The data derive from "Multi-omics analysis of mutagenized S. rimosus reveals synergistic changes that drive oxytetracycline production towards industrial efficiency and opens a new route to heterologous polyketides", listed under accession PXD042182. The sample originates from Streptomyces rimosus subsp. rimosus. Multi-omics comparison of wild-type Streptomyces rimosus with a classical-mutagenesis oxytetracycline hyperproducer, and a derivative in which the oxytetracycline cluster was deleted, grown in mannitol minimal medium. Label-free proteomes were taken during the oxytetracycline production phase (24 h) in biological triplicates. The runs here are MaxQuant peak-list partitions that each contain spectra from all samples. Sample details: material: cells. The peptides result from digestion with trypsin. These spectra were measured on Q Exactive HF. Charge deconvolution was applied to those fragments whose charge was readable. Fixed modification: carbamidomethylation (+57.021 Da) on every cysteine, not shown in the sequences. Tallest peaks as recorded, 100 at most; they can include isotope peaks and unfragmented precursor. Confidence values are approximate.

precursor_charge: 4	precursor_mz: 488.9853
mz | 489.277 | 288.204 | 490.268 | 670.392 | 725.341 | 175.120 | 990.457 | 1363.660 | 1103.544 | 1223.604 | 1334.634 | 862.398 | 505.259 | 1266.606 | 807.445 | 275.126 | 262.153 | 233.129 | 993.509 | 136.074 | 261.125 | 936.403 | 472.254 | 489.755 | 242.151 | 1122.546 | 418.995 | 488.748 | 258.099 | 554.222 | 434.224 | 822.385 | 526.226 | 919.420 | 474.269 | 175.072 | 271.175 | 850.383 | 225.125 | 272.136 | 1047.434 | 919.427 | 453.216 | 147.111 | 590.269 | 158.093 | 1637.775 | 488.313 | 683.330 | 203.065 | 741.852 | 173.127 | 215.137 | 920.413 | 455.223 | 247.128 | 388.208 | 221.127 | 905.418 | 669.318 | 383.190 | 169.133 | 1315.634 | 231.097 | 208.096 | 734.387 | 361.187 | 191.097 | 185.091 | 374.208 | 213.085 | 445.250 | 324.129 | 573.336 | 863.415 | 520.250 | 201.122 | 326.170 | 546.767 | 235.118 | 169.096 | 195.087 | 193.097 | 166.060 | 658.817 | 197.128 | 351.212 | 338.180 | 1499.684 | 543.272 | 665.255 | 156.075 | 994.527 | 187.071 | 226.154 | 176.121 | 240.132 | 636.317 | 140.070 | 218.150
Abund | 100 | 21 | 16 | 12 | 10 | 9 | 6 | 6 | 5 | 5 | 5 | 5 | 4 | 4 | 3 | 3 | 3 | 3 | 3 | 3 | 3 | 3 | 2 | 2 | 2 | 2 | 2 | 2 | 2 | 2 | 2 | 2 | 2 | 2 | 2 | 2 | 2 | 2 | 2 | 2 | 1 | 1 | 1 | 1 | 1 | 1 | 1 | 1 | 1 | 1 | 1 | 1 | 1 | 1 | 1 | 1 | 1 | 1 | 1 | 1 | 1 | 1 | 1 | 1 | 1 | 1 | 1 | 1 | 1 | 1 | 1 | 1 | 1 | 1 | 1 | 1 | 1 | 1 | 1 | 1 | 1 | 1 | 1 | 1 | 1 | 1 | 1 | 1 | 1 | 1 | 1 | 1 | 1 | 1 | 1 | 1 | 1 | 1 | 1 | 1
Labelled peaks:
136.07,Y immonium
158.09,y1-17
175.07,a2
175.12,y1
176.12,y1 isotope
203.07,b2
242.15,internal IAG
338.18,internal SIH
374.21,internal PYI
388.21,internal IHH
434.22,y3
453.22,b4
455.22,y12^3+
505.26,y4
590.27,b5
669.32,b6-18
725.34,y6
822.39,a7
850.38,b7
862.40,y7
919.42,y8
990.46,y9
1103.54,y10
1266.61,y11
1363.66,y12
1637.78,y14
Match: DSIHHPYIAGHGYACVR, 99%
Modifications: only the fixed ones; Formula: C86H125N27O24S; Calculated mass: 1951.9111 Da; Error: +0.5 ppm; Matched intensity: 24%; Bond coverage: 13 of 16; Precursor neutral mass: 1951.912 Da; Residues whose order the peaks leave open: D1-S2, G12-Y13, C15-V16